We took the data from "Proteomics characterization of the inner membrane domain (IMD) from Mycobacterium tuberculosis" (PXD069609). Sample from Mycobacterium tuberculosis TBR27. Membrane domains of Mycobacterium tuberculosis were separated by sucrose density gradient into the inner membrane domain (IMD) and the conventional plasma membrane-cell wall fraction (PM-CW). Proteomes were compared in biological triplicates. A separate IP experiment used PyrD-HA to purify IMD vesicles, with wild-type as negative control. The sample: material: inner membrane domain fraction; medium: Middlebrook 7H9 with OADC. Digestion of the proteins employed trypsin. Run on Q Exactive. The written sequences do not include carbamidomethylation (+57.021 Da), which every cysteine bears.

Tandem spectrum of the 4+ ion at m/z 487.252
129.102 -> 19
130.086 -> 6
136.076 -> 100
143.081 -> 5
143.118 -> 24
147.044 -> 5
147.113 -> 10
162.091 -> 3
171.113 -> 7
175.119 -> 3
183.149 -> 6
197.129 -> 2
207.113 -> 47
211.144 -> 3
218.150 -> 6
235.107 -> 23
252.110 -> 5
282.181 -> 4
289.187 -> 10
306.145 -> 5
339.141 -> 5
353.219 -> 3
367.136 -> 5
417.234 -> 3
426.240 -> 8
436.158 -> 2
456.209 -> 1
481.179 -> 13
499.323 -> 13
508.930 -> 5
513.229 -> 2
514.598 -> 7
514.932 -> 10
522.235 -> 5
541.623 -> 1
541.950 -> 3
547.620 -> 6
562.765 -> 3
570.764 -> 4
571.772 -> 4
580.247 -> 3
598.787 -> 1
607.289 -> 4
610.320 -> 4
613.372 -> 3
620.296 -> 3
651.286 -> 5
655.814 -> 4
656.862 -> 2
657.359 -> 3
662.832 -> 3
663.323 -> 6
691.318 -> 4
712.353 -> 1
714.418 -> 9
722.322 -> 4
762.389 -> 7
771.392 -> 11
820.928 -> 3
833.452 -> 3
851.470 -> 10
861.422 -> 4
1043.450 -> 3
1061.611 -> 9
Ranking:
  YAAVGGDHNPIHTNPIAAK - confident, 99%
PTMs: none | Elemental formula: C86H132N26O26 | Bond coverage: 12 of 18 | From protein: 3-hydroxyacyl-thioester dehydratase X (htdX, O53664) | Organism: Mycobacterium tuberculosis | Measured neutral mass: 1944.979 Da
Labelled peaks:
| m/z | ion |
|---|---|
| 129.102 | y1-H2O |
| 130.086 | y1-NH3 |
| 136.076 | imm. Y |
| 143.081 | AA internal |
| 143.118 | AV-CO internal |
| 147.113 | y1 |
| 171.113 | AV internal |
| 183.149 | PI-CO internal |
| 207.113 | a2 |
| 211.144 | PI internal |
| 218.150 | y2 |
| 235.107 | b2 |
| 252.110 | HN internal |
| 282.181 | PIA internal |
| 289.187 | y3 |
| 306.145 | b3 |
| 353.219 | PIAA internal |
| 367.136 | DHN internal |
| 417.234 | y8-H2O(2+) |
| 426.240 | y8(2+) |
| 499.323 | y5 |
| 514.598 | y15(3+) |
| 514.932 | y15(3+) 13C |
| 547.620 | y16(3+) |
| 613.372 | y6 |
| 656.862 | y12(2+) |
| 657.359 | y12(2+) 13C |
| 714.418 | y7 |
| 762.389 | y15-H2O(2+) |
| 771.392 | y15(2+) |
| 820.928 | y16(2+) |
| 851.470 | y8 |
| 1061.611 | y10 |